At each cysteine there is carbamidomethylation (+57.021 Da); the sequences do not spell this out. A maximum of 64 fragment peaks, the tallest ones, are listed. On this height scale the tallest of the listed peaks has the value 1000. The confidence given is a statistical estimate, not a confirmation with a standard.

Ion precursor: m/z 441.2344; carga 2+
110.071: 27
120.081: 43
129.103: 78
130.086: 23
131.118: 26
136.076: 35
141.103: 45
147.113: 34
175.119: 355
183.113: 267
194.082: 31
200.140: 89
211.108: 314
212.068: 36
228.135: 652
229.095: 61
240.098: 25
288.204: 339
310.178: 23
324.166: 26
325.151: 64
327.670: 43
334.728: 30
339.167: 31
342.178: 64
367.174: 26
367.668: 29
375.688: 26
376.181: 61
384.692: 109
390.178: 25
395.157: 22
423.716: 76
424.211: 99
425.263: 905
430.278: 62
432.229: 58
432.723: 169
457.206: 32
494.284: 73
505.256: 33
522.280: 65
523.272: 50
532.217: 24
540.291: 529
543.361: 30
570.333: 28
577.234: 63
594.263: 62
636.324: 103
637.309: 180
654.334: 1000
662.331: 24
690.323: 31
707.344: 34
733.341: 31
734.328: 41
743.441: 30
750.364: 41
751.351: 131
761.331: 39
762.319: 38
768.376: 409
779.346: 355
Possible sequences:
- LNNN(+0.98)HLR: very strong
Modifications: deamidation on N4
Molecular formula: C36H60N14O12
Theoretical neutral mass: 880.4515 Da
Precursor error: +3.1 ppm
Stretches of unproven order: none
Fragment matches:
110.071: 27 = immonium H
120.081: 43 = n/a
129.103: 78 = n/a
130.086: 23 = n/a
131.118: 26 = n/a
136.076: 35 = n/a
141.103: 45 = n/a
147.113: 34 = n/a
175.119: 355 = y1
183.113: 267 = n/a
194.082: 31 = n/a
200.140: 89 = a2
211.108: 314 = b2-17
212.068: 36 = n/a
228.135: 652 = b2
229.095: 61 = internal NN
240.098: 25 = n/a
288.204: 339 = y2
310.178: 23 = n/a
324.166: 26 = b3-18
325.151: 64 = b3-17
327.670: 43 = y5^2
334.728: 30 = n/a
339.167: 31 = n/a
342.178: 64 = b3
367.174: 26 = n/a
367.668: 29 = n/a
375.688: 26 = n/a
376.181: 61 = y6-17^2
384.692: 109 = y6^2
390.178: 25 = n/a
395.157: 22 = n/a
423.716: 76 = n/a
424.211: 99 = n/a
425.263: 905 = y3
430.278: 62 = n/a
432.229: 58 = precursor-18^2
432.723: 169 = precursor-17^2
457.206: 32 = b4
494.284: 73 = n/a
505.256: 33 = n/a
522.280: 65 = y4-18
523.272: 50 = n/a
532.217: 24 = n/a
540.291: 529 = y4
543.361: 30 = n/a
570.333: 28 = n/a
577.234: 63 = b5-17
594.263: 62 = b5
636.324: 103 = n/a
637.309: 180 = y5-17
654.334: 1000 = y5
662.331: 24 = n/a
690.323: 31 = b6-17
707.344: 34 = b6
733.341: 31 = n/a
734.328: 41 = n/a
743.441: 30 = n/a
750.364: 41 = n/a
751.351: 131 = y6-17
761.331: 39 = n/a
762.319: 38 = n/a
768.376: 409 = y6
779.346: 355 = n/a

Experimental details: Source organism: Homo sapiens. The technique used to fragment the peptides was HCD.